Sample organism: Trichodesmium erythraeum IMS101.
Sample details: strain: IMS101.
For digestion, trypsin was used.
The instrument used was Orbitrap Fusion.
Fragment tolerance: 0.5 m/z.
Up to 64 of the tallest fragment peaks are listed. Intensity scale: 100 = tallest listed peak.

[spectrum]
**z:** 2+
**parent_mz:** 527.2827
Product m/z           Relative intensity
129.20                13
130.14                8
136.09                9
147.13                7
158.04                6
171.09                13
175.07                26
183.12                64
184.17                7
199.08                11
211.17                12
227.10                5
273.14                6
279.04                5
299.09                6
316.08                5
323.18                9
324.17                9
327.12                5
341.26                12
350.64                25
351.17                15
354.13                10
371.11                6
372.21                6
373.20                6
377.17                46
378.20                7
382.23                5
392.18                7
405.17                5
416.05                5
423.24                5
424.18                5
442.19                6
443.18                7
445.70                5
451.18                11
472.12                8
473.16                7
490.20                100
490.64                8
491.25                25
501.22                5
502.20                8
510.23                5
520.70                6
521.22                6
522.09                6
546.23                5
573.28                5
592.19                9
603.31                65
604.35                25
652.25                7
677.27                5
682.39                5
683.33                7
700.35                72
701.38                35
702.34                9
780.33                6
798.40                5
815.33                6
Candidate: (pyro)-QELPILSDR
Chance of being right: 99%
Elemental formula: C46H76N12O16
Calculated monoisotopic mass: 1052.5502 Da
Mass error: +0.6 ppm
Share of listed intensity explained: 53%
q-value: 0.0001
Precursor neutral mass: 1052.551 Da
Order not shown by the fragments: Q1-L3, S7-D8
Labelled peaks:
175.07,y1
377.17,y3
490.20,y4
603.31,y5
700.35,y6
350.64,y6++
354.13,b3
451.18,b4
677.27,b6
158.04,y1-NH3
273.14,y2-NH3
682.39,y6-H2O
683.33,y6-NH3
546.23,b5-H2O
378.20,y3 M+1
604.35,y5 M+1
701.38,y6 M+1